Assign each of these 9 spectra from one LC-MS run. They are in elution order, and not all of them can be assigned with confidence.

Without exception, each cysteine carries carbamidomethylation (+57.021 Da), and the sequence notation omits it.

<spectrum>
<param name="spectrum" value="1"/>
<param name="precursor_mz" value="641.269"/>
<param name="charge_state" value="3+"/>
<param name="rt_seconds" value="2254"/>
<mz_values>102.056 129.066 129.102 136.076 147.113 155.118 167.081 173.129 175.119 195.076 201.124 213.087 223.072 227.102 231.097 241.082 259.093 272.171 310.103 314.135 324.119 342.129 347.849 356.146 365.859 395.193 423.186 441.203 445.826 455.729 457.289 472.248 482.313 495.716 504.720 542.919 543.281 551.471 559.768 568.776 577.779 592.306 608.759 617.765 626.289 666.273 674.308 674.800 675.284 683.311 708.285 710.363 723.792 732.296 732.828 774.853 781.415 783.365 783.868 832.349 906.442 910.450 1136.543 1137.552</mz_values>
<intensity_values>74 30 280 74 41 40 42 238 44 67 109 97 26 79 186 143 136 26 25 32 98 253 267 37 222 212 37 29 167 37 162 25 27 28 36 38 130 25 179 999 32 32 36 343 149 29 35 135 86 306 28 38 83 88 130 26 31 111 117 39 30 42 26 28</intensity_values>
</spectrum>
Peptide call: EETVNDPEEAGHRSGS[+79.9663]K (confidence 0.55); else EETVNDPEEAGHRS[+79.9663]GSK (confidence 0.45)
Positional isomers that this scan does not fully resolve.
Neutral mass: 1920.785 Da
Assigned peaks for the first candidate: a1 = 102.056 | int. AG = 129.066 | y1-H2O = 129.102 | y1 = 147.113 | int. TV-CO = 173.129 | int. TV = 201.124 | int. DP = 213.087 | int. PE = 227.102 | a2 = 231.097 | b2-H2O = 241.082 | b2 = 259.093 | b3-H2O = 342.129 | int. PEE = 356.146 | b4-H2O = 441.203 | y9-H3PO4 2+ = 455.729 | y9-H2O 2+ = 495.716 | y9 2+ = 504.720 | y11-H3PO4 2+ = 568.776 | y11-H2O 2+ = 608.759 | y11 2+ = 617.765 | y12-H3PO4 2+ = 626.289 | y12-H2O 2+ = 666.273 | y12 2+ = 675.284 | y13-H3PO4 2+ = 683.311 | y7-H3PO4 = 710.363 | y13-NH3 2+ = 723.792 | y13 2+ = 732.296 | b13 2+ = 732.828 | y8-H3PO4 = 781.415 | y15-H3PO4 2+ = 783.365 | y15-H3PO4 2+ 13C = 783.868 | y15 2+ = 832.349 | y9-H3PO4 = 910.450 | y11-H3PO4 = 1136.543 | y11-H3PO4 13C = 1137.552

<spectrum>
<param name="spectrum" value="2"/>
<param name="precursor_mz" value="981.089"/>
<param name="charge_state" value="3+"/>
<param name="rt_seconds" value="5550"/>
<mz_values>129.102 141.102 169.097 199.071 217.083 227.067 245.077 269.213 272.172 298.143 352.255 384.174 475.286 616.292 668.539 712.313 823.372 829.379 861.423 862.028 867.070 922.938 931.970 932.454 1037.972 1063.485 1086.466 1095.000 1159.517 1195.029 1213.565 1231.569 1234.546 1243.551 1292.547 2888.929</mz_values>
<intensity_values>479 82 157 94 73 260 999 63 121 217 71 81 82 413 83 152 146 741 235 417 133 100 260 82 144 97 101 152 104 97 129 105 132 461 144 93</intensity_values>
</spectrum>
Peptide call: EDLPAENGETKTEES[+79.9663]PASDEAGEKEAK (confidence 0.80); else EDLPAENGETKT[+79.9663]EESPASDEAGEKEAK (confidence 0.05); else EDLPAENGET[+79.9663]KTEESPASDEAGEKEAK (confidence 0.05)
Positional isomers that this scan does not fully resolve.
Neutral mass: 2940.245 Da
Assigned peaks for the first candidate: y1-H2O = 129.102 | int. PA-CO = 141.102 | int. PA = 169.097 | a2 = 217.083 | b2-H2O = 227.067 | b2 = 245.077 | y4 = 475.286 | y12 2+ = 616.292 | y8 = 861.423 | y24 3+ = 862.028 | y20-H3PO4 2+ = 1037.972 | y10 = 1063.485 | y21-H3PO4 2+ = 1095.000 | y22-H3PO4 2+ = 1159.517 | y23-H3PO4 2+ = 1195.029 | y12-H2O = 1213.565 | y12 = 1231.569 | y24-H3PO4 2+ = 1243.551 | y24 2+ = 1292.547

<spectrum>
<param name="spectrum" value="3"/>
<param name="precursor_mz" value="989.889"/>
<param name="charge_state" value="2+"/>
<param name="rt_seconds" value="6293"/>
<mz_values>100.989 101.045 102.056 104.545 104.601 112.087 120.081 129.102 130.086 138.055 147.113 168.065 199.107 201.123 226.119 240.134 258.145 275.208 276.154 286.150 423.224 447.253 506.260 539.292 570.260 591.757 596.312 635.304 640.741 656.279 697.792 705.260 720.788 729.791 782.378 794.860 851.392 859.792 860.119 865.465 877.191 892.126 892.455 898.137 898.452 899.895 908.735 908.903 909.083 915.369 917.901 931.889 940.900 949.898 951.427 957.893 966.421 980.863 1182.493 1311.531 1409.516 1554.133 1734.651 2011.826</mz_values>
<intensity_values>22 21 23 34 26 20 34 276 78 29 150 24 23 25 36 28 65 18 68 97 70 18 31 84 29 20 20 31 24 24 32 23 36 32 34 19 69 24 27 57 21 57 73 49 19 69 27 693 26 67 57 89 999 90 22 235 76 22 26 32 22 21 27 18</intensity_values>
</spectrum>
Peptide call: REGPVGGES[+79.9663]DSEEM[+15.9949]FEK (confidence 0.99)
Modifications: phosphorylation on S9 and oxidation on M14; Molecular formula: C77H120N21O36PS; Calculated monoisotopic mass: 1977.7663 Da; Explained intensity: 59%; Backbone bonds with an ion: 10 of 16; Neutral mass: 1977.763 Da; Order taken from the database: R1-E2, G3-V5, G7-E8, S9-D10, S11-E12
Assigned peaks: imm. E = 102.056 | imm. R-NH3 = 112.087 | imm. F = 120.081 | y1-H2O = 129.102 | y1-NH3 = 130.086 | y1 = 147.113 | y2-H2O = 258.145 | y2 = 276.154 | b2 = 286.150 | y3 = 423.224 | y4-CH4SO = 506.260 | b5 = 539.292 | y4 = 570.260 | b12-H3PO4 2+ = 591.757 | b6 = 596.312 | y5-CH4SO = 635.304 | b12 2+ = 640.741 | b13-H3PO4 2+ = 656.279 | b13 2+ = 705.260 | b14-H3PO4 2+ = 729.791 | b8 = 782.378 | b9-H3PO4 = 851.392 | y7 = 915.369 | prec-H3PO4 2+ = 940.900 | prec-CH4SO 2+ = 957.893 | b10-H3PO4 = 966.421 | b12-H3PO4 = 1182.493 | b13-H3PO4 = 1311.531 | b13 = 1409.516

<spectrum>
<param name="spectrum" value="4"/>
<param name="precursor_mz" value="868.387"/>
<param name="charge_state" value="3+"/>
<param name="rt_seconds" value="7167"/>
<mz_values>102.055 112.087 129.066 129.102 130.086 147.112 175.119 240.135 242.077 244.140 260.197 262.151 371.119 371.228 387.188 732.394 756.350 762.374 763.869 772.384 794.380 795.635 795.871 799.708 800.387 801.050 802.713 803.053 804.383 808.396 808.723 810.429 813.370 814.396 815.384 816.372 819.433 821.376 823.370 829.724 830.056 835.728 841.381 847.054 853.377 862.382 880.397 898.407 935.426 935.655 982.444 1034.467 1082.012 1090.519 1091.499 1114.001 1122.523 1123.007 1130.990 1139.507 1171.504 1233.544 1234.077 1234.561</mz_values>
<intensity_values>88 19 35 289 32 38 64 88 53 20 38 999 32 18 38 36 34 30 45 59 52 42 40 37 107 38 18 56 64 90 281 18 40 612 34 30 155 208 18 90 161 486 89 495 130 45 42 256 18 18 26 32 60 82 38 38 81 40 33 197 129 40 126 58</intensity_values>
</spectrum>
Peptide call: [+42.0106]-M[+15.9949]NTAPSRPS[+79.9663]PTRRDPYGFGDSR (confidence 0.85); else something unlisted (confidence 0.15)
Modifications: acetylation on the N-terminus, oxidation on M1 and phosphorylation on S9; Molecular formula: C105H164N35O39PS; Calculated monoisotopic mass: 2602.1384 Da; Explained intensity: 45%; Backbone bonds with an ion: 7 of 21; Neutral mass: 2602.139 Da; Order taken from the database: M1-R7, P8-S9, P10-R13, P15-G19
Assigned peaks: imm. R-NH3 = 112.087 | y1 = 175.119 | y2-H2O = 244.140 | y2 = 262.151 | y13 2+ = 762.374 | b13 2+ = 795.871 | b14-H3PO4 2+ = 804.383 | b7 = 816.372 | prec-H3PO4 3+ = 835.728 | prec-CH4SO 3+ = 847.054 | b14 2+ = 853.377 | prec-H2O 3+ = 862.382 | y8-H2O = 880.397 | y8 = 898.407 | b9-H3PO4 = 982.444 | y19-NH3 2+ = 1091.499 | b19 2+ = 1114.001 | b20-H3PO4 2+ = 1122.523 | b20 2+ = 1171.504

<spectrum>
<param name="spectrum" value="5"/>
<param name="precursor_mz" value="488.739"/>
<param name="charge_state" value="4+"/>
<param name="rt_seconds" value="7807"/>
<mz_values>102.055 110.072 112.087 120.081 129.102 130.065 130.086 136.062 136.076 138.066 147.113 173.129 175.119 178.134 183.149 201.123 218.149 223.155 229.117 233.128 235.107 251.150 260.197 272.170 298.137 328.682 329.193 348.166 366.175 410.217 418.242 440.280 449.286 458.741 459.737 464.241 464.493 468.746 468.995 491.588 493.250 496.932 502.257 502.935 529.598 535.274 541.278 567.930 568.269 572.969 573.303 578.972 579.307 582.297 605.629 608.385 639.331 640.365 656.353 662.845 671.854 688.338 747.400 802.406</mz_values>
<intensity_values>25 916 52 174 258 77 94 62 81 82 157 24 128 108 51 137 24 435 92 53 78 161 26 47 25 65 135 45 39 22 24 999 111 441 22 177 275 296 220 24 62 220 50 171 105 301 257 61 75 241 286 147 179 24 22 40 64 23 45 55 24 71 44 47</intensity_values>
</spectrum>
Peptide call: HIDFSLRS[+79.9663]PYGGGRPGR (confidence 0.65); else HIDFS[+79.9663]LRSPYGGGRPGR (confidence 0.30)
Positional isomers that this scan does not fully resolve.
Neutral mass: 1950.927 Da
Assigned peaks for the first candidate: imm. H = 110.072 | imm. R-NH3 = 112.087 | imm. F = 120.081 | imm. Y = 136.076 | y1 = 175.119 | a2 = 223.155 | b2 = 251.150 | y7 2+ = 328.682 | y3 = 329.193 | b3-H2O = 348.166 | b3 = 366.175 | y8 2+ = 410.217 | y9 2+ = 458.741 | prec-H3PO4 4+ = 464.241 | prec-H3PO4 4+ 13C = 464.493 | y10-H3PO4 2+ = 493.250 | y15 3+ = 567.930 | y15 3+ 13C = 568.269 | y16 3+ = 605.629 | y7-NH3 = 639.331 | y7 = 656.353

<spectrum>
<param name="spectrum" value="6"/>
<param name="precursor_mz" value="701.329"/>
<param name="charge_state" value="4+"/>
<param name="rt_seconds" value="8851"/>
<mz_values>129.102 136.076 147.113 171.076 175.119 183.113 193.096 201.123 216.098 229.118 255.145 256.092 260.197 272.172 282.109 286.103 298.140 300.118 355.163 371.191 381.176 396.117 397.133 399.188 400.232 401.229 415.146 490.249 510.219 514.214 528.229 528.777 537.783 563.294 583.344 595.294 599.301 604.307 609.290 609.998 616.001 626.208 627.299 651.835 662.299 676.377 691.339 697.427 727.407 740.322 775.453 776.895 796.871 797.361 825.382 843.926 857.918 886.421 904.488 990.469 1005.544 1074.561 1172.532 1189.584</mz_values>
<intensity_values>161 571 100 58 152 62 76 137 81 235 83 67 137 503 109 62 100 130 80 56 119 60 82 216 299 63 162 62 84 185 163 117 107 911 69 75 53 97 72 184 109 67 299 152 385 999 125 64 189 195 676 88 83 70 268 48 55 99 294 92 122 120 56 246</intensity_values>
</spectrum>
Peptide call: VKRGT[+79.9663]S[+79.9663]PRPPEGGLGYSQLGDDDLK (confidence 0.90)
Modifications: phosphorylation on T5 and phosphorylation on S6; Molecular formula: C113H186N34O45P2; Calculated monoisotopic mass: 2801.2787 Da; Explained intensity: 21%; Backbone bonds with an ion: 8 of 24; Neutral mass: 2801.287 Da; Order taken from the database: V1-G13, S17-L19, G20-D21
Assigned peaks: y1-H2O = 129.102 | imm. Y = 136.076 | y1 = 147.113 | y2 = 260.197 | int. PPEG = 381.176 | y4 = 490.249 | y6 = 662.299 | b13 2+ = 740.322 | b14 2+ = 796.871 | b15 2+ = 825.382 | b16-H3PO4 2+ = 857.918 | y8-NH3 = 886.421 | y9 = 990.469

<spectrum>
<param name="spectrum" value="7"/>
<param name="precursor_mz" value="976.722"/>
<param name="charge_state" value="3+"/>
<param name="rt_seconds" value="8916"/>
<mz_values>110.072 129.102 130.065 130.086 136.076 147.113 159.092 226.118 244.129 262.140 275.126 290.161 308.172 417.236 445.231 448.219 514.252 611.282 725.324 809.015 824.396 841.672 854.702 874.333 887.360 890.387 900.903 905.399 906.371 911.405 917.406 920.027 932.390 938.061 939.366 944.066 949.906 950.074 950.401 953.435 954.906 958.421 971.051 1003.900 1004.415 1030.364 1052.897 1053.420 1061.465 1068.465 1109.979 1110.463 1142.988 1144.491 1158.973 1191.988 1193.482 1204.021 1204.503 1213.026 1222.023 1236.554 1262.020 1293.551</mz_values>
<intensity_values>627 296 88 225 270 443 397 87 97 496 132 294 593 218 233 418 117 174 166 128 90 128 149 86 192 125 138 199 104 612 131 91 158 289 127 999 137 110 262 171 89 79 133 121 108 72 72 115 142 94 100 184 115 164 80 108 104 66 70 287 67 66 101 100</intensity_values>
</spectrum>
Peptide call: IGHHS[+79.9663]TSDDSSAYRS[+79.9663]VDEVNYWDK (confidence 0.55); else IGHHS[+79.9663]TSDDSS[+79.9663]AYRSVDEVNYWDK (confidence 0.15); else IGHHS[+79.9663]TSDDS[+79.9663]SAYRSVDEVNYWDK (confidence 0.10); else IGHHSTS[+79.9663]DDSSAYRS[+79.9663]VDEVNYWDK (confidence 0.10)
Positional isomers that this scan does not fully resolve.
Neutral mass: 2927.144 Da
Assigned peaks for the first candidate: imm. H = 110.072 | y1-H2O = 129.102 | y1-NH3 = 130.086 | imm. Y = 136.076 | y1 = 147.113 | imm. W = 159.092 | y2-H2O = 244.129 | y2 = 262.140 | int. HH = 275.126 | b3-H2O = 290.161 | b3 = 308.172 | a4 = 417.236 | b4 = 445.231 | y3 = 448.219 | b5-H3PO4 = 514.252 | y4 = 611.282 | y5 = 725.324 | y6 = 824.396 | y21 3+ = 874.333 | b9-H3PO4 = 932.390 | prec-H3PO4 3+ = 944.066 | y15 2+ = 949.906 | y15 2+ 13C = 950.401 | y7 = 953.435 | y16-H3PO4 2+ = 958.421 | prec-NH3 3+ = 971.051 | b18-H3PO4 2+ = 1003.900 | b9 = 1030.364 | y8 = 1068.465 | y19-H3PO4 2+ = 1109.979 | b20-H3PO4 2+ = 1110.463 | y19 2+ = 1158.973 | b21-H3PO4 2+ = 1191.988 | y20-H3PO4 2+ = 1193.482 | y10-H3PO4 = 1236.554 | y21-H3PO4 2+ = 1262.020

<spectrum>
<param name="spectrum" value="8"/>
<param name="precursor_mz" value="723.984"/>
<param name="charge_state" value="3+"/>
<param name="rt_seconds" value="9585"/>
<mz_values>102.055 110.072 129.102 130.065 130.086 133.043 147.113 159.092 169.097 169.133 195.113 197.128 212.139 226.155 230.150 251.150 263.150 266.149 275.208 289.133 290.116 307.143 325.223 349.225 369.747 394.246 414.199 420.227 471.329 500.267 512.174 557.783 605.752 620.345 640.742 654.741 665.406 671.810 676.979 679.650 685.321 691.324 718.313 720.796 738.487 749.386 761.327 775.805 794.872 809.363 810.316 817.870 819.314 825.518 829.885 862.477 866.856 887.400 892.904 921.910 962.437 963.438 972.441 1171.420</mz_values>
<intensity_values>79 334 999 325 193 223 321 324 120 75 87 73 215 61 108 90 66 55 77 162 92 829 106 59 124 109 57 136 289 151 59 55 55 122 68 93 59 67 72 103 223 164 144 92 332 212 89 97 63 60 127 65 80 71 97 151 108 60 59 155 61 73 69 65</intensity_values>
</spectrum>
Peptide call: KTS[+79.9663]DANETEDHLESLICK (confidence 0.98)
Modifications: phosphorylation on S3; Molecular formula: C85H141N24O38PS; Calculated monoisotopic mass: 2168.9297 Da; Explained intensity: 64%; Backbone bonds with an ion: 12 of 17; Neutral mass: 2168.930 Da; Order taken from the database: K1-T2, A5-E9
Assigned peaks: imm. E = 102.055 | imm. H = 110.072 | y1-H2O = 129.102 | y1-NH3 = 130.086 | imm. C(cam) = 133.043 | y1 = 147.113 | b2-H2O = 212.139 | b2 = 230.150 | int. HL = 251.150 | y2-H2O = 289.133 | y2-NH3 = 290.116 | y2 = 307.143 | b4-H3PO4 = 414.199 | y3 = 420.227 | y8 2+ = 500.267 | b4 = 512.174 | y9 2+ = 557.783 | b11-H3PO4 2+ = 605.752 | y5 = 620.345 | b11 2+ = 654.741 | prec-H3PO4 3+ = 691.324 | prec-NH3 3+ = 718.313 | y6 = 749.386 | b13 2+ = 775.805 | b14-H2O 2+ = 810.316 | b14 2+ = 819.314 | y14 2+ = 829.885 | y7 = 862.477 | b15-H2O 2+ = 866.856 | y15 2+ = 887.400 | y16-H3PO4 2+ = 921.910 | b17-H3PO4 2+ = 963.438 | y17-H3PO4 2+ = 972.441 | b10 = 1171.420

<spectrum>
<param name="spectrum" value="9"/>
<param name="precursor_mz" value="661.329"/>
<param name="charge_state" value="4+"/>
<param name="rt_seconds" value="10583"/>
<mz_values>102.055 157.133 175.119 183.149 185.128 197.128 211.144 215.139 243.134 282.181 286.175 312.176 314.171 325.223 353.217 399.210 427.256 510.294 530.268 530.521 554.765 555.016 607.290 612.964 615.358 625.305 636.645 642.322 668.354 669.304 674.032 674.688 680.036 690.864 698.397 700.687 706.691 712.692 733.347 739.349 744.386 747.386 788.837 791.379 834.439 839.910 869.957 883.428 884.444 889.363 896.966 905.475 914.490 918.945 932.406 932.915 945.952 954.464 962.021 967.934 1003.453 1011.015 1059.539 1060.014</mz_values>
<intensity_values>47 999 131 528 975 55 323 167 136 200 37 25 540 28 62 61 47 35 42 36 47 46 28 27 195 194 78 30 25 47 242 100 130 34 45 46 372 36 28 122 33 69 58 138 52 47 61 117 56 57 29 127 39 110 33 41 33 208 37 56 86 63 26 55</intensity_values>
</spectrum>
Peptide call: ALELPLAASSIPRPRT[+79.9663]PS[+79.9663]PESHR (confidence 0.90); else ALELPLAASS[+79.9663]IPRPRTPS[+79.9663]PESHR (confidence 0.10)
Positional isomers that this scan does not fully resolve.
Modifications: phosphorylation on T16 and phosphorylation on S18; Molecular formula: C108H182N34O39P2; Calculated monoisotopic mass: 2641.2779 Da; Explained intensity: 71%; Backbone bonds with an ion: 11 of 22; Neutral mass: 2641.287 Da; Order taken from the database: A1-L2, P5-L6, A8-I11, P12-T16, P17-S18, P19-E20
Assigned peaks for the first candidate: imm. E = 102.055 | a2 = 157.133 | y1 = 175.119 | int. LP-CO = 183.149 | b2 = 185.128 | int. LP = 211.144 | int. LE-CO = 215.139 | int. LE = 243.134 | int. PLA = 282.181 | a3 = 286.175 | y2 = 312.176 | b3 = 314.171 | int. PLAA = 353.217 | y3 = 399.210 | b4 = 427.256 | y5-H2O = 607.290 | y5 = 625.305 | y17 3+ = 669.304 | y19 3+ = 739.349 | y12 2+ = 788.837 | y7-H3PO4 = 791.379 | y14-H3PO4 2+ = 839.910 | y15-H3PO4 2+ = 883.428 | y7 = 889.363 | y16-H3PO4 2+ = 918.945 | y17-H3PO4 2+ = 954.464 | y16 2+ = 967.934 | y17 2+ = 1003.453 | y18-H3PO4 2+ = 1011.015 | y19-H3PO4 2+ = 1059.539

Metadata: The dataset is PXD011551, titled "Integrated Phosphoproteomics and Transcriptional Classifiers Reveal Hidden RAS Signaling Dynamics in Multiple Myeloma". The sample was obtained from Homo sapiens. Sample details: health: multiple myeloma; strain: MM.1S; extract: phosphopeptide enrichment (Fe3+-IMAC). The proteins were cleaved with trypsin. MS2 spectra: HCD, acquired on Q Exactive Plus.